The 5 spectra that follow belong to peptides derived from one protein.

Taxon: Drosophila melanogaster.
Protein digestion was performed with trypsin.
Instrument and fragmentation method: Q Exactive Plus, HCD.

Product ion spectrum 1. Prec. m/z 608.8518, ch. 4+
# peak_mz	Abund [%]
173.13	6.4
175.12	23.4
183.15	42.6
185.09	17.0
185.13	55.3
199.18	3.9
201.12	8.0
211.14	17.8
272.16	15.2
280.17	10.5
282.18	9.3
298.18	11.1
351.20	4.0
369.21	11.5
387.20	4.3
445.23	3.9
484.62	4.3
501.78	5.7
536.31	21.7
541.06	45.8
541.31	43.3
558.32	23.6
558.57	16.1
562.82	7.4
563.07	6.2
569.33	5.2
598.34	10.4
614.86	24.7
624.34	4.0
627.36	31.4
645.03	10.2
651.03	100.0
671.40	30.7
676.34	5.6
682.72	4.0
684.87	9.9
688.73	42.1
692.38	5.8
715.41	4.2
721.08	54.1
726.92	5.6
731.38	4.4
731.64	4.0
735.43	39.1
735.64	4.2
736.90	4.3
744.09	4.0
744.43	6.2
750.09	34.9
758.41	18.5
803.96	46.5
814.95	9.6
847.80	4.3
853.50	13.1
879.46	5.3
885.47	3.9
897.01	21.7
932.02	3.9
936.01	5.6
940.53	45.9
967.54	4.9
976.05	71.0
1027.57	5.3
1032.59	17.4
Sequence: ALSPIASSVHQLLLIQAFRPDR
Probability: 99%
Peak identities:
m/z 173.13: internal-LS-CO
m/z 175.12: y1
m/z 183.15: internal-PI-CO
m/z 185.09: internal-SP
m/z 185.13: b2
m/z 201.12: internal-LS
m/z 211.14: internal-PI
m/z 272.16: b3
m/z 280.17: internal-LSP-H2O
m/z 282.18: internal-PIA
m/z 298.18: internal-LSP
m/z 351.20: b4-H2O
m/z 369.21: b4
m/z 387.20: y3
m/z 445.23: y7^2
m/z 501.78: y8^2
m/z 536.31: y13^3
m/z 541.06: y19^4
m/z 541.31: y19^4+i
m/z 558.32: y9^2
m/z 562.82: y20^4
m/z 563.07: y20^4+i
m/z 569.33: y14^3
m/z 598.34: y15^3
m/z 614.86: y10^2
m/z 627.36: y16^3
m/z 651.03: y17^3
m/z 671.40: y11^2
m/z 688.73: y18^3
m/z 721.08: y19^3
m/z 726.92: y12-NH3^2
m/z 735.43: y12^2
m/z 750.09: y20^3
m/z 803.96: y13^2
m/z 853.50: y14^2
m/z 897.01: y15^2
m/z 932.02: y16-NH3^2
m/z 940.53: y16^2
m/z 967.54: y17-NH3^2
m/z 976.05: y17^2
m/z 1032.59: y18^2

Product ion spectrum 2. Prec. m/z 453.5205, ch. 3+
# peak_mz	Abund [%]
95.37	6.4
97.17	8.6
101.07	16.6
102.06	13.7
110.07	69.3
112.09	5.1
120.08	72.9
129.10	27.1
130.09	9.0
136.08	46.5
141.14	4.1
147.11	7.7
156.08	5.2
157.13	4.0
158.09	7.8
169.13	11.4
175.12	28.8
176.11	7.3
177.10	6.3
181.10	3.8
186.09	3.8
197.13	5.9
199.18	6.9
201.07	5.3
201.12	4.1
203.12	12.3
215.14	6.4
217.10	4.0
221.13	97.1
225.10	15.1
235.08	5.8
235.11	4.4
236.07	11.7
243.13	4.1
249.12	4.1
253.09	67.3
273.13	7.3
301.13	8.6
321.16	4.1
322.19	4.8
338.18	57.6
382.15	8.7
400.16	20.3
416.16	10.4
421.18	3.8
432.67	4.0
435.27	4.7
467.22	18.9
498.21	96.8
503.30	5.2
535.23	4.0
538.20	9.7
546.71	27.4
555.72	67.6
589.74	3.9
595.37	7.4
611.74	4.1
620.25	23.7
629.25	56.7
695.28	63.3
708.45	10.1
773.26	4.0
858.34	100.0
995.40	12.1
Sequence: TFDHYC(+125.05)EYR
Probability: 99%
Peak identities:
m/z 102.06: Imm-E
m/z 110.07: Imm-H
m/z 112.09: Imm-R-NH3
m/z 120.08: Imm-F
m/z 136.08: Imm-Y
m/z 158.09: y1-NH3
m/z 175.12: y1
m/z 221.13: a2
m/z 225.10: internal-DH-CO
m/z 249.12: b2
m/z 253.09: internal-DH
m/z 273.13: internal-HY-CO
m/z 301.13: internal-HY
m/z 321.16: y2-NH3
m/z 338.18: y2
m/z 400.16: internal-FDH
m/z 416.16: internal-DHY
m/z 467.22: y3
m/z 498.21: y6^2
m/z 546.71: y7-H2O^2
m/z 555.72: y7^2
m/z 620.25: y8-H2O^2
m/z 629.25: y8^2
m/z 695.28: y4
m/z 858.34: y5
m/z 995.40: y6

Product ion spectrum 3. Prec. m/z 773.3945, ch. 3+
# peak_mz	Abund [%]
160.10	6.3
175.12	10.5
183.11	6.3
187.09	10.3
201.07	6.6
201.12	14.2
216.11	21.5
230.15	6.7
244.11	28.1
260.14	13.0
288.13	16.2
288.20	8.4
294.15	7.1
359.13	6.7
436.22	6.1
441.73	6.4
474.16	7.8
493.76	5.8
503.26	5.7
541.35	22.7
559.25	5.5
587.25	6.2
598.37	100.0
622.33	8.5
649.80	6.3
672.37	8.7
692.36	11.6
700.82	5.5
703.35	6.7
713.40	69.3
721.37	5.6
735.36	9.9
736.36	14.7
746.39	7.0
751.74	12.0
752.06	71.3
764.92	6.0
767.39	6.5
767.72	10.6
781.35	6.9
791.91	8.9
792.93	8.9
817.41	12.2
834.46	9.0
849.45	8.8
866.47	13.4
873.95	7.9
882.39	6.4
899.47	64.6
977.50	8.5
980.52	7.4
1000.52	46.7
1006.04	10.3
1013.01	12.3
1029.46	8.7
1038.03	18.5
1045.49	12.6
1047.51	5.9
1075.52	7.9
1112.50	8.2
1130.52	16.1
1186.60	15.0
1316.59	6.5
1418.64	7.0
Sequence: GWDDLFNKVKEHINSVAAM(+15.99)K
Probability: 99%
Peak identities:
m/z 216.11: a2
m/z 230.15: y2-CH4SO
m/z 244.11: b2
m/z 294.15: y2
m/z 359.13: b3
m/z 436.22: y4
m/z 474.16: b4
m/z 493.76: y9^2
m/z 559.25: a5
m/z 587.25: b5
m/z 622.33: y6
m/z 672.37: y7-CH4SO
m/z 692.36: y18^3
m/z 735.36: b12^2
m/z 736.36: y7
m/z 752.06: prec-CH4SO^3
m/z 767.39: prec-H2O^3
m/z 767.72: prec-NH3^3
m/z 791.91: b13^2
m/z 792.93: y14^2
m/z 834.46: y15-CH4SO^2
m/z 849.45: y8
m/z 866.47: y15^2
m/z 977.50: b17^2
m/z 980.52: y17^2
m/z 1006.04: y18-CH4SO^2
m/z 1013.01: b18^2
m/z 1038.03: y18^2
m/z 1075.52: b9
m/z 1186.60: b10-NH3

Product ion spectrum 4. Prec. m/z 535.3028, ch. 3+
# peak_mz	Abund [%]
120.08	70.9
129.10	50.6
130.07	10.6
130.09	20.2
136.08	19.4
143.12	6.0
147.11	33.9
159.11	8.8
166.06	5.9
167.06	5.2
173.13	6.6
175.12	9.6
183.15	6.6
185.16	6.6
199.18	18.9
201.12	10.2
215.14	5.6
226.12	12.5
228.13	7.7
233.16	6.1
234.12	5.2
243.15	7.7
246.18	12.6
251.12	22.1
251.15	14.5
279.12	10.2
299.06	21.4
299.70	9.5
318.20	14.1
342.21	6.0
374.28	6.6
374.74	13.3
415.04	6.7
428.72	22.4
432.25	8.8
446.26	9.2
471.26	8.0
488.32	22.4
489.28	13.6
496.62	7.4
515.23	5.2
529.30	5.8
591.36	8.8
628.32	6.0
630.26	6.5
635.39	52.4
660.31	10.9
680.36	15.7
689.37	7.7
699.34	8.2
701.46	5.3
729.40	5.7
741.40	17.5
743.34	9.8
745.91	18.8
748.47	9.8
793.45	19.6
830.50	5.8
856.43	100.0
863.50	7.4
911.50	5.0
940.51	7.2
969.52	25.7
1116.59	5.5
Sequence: IIRGWDDLFNKVK
Probability: 99%
Peak identities:
m/z 120.08: Imm-F
m/z 129.10: y1-H2O
m/z 130.09: y1-NH3
m/z 147.11: y1
m/z 199.18: a2
m/z 243.15: internal-NK
m/z 246.18: y2
m/z 318.20: y5^2
m/z 342.21: internal-NKV
m/z 374.28: y3
m/z 374.74: y6^2
m/z 428.72: b7^2
m/z 432.25: y7^2
m/z 488.32: y4
m/z 489.28: internal-FNKV
m/z 515.23: internal-RGWD
m/z 529.30: prec-H2O^3
m/z 635.39: y5
m/z 680.36: y11-H2O^2
m/z 689.37: y11^2
m/z 729.40: b12^2
m/z 741.40: b6
m/z 745.91: y12^2
m/z 748.47: y6
m/z 856.43: b7
m/z 863.50: y7
m/z 969.52: b8
m/z 1116.59: b9

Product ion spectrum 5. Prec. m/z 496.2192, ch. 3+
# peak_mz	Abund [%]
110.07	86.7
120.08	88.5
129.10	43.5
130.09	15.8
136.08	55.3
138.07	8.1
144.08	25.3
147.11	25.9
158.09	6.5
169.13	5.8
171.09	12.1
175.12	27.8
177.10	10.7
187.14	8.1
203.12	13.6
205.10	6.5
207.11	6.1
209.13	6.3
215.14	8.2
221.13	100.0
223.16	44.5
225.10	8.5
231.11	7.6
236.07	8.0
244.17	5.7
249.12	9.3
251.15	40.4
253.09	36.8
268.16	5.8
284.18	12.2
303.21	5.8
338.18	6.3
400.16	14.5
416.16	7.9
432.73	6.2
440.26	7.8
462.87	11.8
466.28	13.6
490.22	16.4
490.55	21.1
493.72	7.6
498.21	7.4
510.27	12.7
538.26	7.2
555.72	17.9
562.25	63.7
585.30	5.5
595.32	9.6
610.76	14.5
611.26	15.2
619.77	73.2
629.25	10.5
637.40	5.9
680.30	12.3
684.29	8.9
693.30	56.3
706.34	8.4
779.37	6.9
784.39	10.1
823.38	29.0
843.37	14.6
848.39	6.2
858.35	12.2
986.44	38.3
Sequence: TFDHYC(+125.05)EYRK
Probability: 99%
Peak identities:
m/z 110.07: Imm-H
m/z 120.08: Imm-F
m/z 129.10: y1-H2O
m/z 130.09: y1-NH3
m/z 136.08: Imm-Y
m/z 147.11: y1
m/z 221.13: a2
m/z 225.10: internal-DH-CO
m/z 231.11: b2-H2O
m/z 249.12: b2
m/z 253.09: internal-DH
m/z 303.21: y2
m/z 400.16: internal-FDH
m/z 416.16: internal-DHY
m/z 466.28: y3
m/z 490.22: prec-H2O^3
m/z 490.55: prec-NH3^3
m/z 493.72: y6^2
m/z 562.25: y7^2
m/z 595.32: y4
m/z 610.76: y8-H2O^2
m/z 611.26: y8-NH3^2
m/z 619.77: y8^2
m/z 684.29: y9-H2O^2
m/z 693.30: y9^2
m/z 823.38: y5
m/z 986.44: y6

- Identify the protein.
  Dynein heavy chain, cytoplasmic (Dhc64C, P37276).